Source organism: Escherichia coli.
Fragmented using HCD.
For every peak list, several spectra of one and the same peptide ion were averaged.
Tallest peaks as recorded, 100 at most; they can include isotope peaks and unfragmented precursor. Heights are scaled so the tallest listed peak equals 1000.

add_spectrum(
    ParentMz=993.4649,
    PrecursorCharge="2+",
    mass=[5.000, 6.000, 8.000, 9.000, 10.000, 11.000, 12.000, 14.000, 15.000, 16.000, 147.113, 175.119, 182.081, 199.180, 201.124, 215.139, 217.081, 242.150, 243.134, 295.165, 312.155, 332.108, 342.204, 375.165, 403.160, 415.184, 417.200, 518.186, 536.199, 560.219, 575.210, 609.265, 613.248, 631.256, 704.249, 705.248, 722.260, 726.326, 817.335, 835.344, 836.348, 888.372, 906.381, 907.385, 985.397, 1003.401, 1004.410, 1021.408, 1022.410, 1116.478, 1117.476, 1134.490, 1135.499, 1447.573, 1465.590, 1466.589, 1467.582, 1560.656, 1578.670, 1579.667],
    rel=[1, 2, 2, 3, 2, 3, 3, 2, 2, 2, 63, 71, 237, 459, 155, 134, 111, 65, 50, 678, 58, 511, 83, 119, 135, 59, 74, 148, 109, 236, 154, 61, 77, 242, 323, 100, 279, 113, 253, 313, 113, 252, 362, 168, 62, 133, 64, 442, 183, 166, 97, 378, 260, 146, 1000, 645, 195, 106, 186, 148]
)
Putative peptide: ESGFDGELADLTDDILIY
Estimated confidence: 0.99
Mods: none | Elemental formula: C88H132N18O34 | Calculated mass: 1984.9153 Da | Matched intensity: 82% | Backbone bonds with an ion: 11 of 17 | Protein match: Protein YihD (yihD, P0ADP9) | Species: Escherichia coli
Peaks accounted for: 182.08 [y1]; 215.14 [internal LT]; 217.08 [b2]; 243.13 [internal EL]; 295.17 [y2]; 332.11 [internal TDD]; 342.20 [internal DIL]; 403.16 [b4-H2O]; 415.18 [internal DGEL]; 518.19 [b5-H2O]; 536.20 [b5]; 575.21 [b6-H2O]; 704.25 [b7-H2O]; 705.25 [b7-H2O 13C]; 722.26 [b7]; 817.34 [b8-H2O]; 835.34 [b8]; 836.35 [b8 13C]; 888.37 [b9-H2O]; 906.38 [b9]; 907.39 [b9 13C]; 1003.40 [b10-H2O]; 1004.41 [b10-H2O 13C]; 1021.41 [b10]; 1022.41 [b10 13C]; 1116.48 [b11-H2O]; 1117.48 [b11-H2O 13C]; 1134.49 [b11]; 1135.50 [b11 13C]; 1447.57 [b14-H2O]; 1465.59 [b14]; 1466.59 [b14 13C]; 1467.58 [b14 13C2]; 1560.66 [b15-H2O]; 1578.67 [b15]; 1579.67 [b15 13C]